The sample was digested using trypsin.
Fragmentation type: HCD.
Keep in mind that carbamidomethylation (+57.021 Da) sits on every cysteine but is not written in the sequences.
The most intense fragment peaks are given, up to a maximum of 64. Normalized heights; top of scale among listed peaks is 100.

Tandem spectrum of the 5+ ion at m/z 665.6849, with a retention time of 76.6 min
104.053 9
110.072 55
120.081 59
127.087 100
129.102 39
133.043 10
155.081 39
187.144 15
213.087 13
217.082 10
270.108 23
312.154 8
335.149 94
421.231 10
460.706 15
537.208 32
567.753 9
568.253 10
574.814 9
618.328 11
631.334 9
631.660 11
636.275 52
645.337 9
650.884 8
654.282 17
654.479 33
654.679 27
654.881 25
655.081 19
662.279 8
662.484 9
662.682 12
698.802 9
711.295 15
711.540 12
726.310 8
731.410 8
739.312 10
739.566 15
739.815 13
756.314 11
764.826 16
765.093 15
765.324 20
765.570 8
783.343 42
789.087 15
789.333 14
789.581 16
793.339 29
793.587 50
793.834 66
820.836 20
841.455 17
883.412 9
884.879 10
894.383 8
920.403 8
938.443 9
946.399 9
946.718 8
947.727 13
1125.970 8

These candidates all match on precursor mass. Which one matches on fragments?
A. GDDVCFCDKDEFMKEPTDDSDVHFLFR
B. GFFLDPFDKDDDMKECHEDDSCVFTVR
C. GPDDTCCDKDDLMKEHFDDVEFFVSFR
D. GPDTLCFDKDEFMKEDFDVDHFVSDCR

Candidate D. Number of matched b and y ions: 0 for A, 1 for B, 2 for C and 15 for D.

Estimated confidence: firm
Peak assignments: 104.05 -> M immonium | 110.07 -> H immonium | 120.08 -> F immonium | 127.09 -> a2 | 133.04 -> C(cam) immonium | 155.08 -> b2 | 213.09 -> internal-PD | 217.08 -> internal-DT | 270.11 -> b3 | 335.15 -> y2 | 460.71 -> y7^2+ | 537.21 -> y4 | 567.75 -> y9^2+ | 568.25 -> y9^2+ 13C | 636.28 -> y5 | 654.28 -> y26^5+ | 654.48 -> y26^5+ 13C | 654.68 -> y26^5+ 13C2 | 654.88 -> y26^5+ 13C3 | 662.28 -> precursor-NH3^5+ | 662.48 -> precursor-NH3^5+ 13C | 662.68 -> precursor-NH3^5+ 13C2 | 698.80 -> y11^2+ | 756.31 -> y12^2+ | 783.34 -> y6 | 820.84 -> y13^2+ | 884.88 -> y14^2+ | 894.38 -> y21^3+ | 920.40 -> y7 | 947.73 -> y22^3+